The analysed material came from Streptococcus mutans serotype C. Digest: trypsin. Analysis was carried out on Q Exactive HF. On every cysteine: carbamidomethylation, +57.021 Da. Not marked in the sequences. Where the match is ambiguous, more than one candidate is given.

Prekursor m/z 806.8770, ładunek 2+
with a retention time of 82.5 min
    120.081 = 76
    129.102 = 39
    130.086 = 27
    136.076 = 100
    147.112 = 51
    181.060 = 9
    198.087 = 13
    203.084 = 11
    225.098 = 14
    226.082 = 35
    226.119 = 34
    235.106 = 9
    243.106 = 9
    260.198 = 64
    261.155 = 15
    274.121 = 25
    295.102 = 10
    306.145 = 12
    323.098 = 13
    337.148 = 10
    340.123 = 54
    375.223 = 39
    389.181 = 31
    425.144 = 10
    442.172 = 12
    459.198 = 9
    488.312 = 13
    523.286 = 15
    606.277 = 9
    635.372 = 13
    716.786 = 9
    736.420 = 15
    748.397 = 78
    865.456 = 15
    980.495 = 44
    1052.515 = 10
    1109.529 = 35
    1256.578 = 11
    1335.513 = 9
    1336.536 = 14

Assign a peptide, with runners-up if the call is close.
QNNFEDETFLDIK
Confidence in the match: very strong, 99%

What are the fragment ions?
120.081 F immonium; 260.198 y2; 340.123 b3-NH3; 147.112 y1; 980.495 y8; 129.102 y1-H2O; 375.223 y3; 1109.529 y9; 226.082 b2-NH3; 130.086 y1-NH3; 865.456 y7; 736.420 y6; 1336.536 b11-NH3; 225.098 b2-H2O; 488.312 y4; 635.372 y5; 243.106 b2

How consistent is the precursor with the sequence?
Using the theoretical m/z of 806.8781, one obtains an error of -1.4 ppm.

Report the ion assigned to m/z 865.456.
The ion y7 accounts for m/z 865.456: the last 7 residues (ETFLDIK), charge 1+.

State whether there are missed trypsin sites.
No missed sites.

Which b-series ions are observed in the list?
b2.